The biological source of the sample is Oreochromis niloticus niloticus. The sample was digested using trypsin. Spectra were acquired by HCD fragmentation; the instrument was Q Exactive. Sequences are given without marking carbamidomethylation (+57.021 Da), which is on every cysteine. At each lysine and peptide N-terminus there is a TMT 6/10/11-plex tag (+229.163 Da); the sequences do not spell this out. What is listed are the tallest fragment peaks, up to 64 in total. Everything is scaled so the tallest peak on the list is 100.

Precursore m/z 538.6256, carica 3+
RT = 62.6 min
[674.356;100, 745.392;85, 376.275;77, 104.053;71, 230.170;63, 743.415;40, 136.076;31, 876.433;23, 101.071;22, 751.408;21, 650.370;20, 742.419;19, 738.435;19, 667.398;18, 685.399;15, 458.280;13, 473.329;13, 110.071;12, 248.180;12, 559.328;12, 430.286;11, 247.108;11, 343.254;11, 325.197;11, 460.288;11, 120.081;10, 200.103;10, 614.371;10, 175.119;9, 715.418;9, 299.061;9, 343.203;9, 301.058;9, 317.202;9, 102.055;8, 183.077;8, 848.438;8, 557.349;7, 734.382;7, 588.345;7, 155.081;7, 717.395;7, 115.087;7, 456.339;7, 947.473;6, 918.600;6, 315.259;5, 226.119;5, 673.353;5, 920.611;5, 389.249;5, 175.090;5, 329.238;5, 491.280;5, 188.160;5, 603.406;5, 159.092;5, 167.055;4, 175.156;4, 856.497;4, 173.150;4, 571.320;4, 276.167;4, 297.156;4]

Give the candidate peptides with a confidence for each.
1. SLEDAMAQYK [almost certain, 99%]

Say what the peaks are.
imm Q at 101.071, imm E at 102.055, imm M at 104.053, imm Y at 136.076, int. AQ at 200.103, cleaved tag at 230.170, b1 at 317.202, y1 at 376.275, b2 at 430.286, b3 at 559.328, y3-NH3 at 650.370, y3 at 667.398, b4 at 674.356, a5 at 717.395, y4 at 738.435, b5 at 745.392, a6 at 848.438, b6 at 876.433, b7 at 947.473

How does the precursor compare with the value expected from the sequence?
We calculate m/z 538.6252, so the error is +0.8 ppm.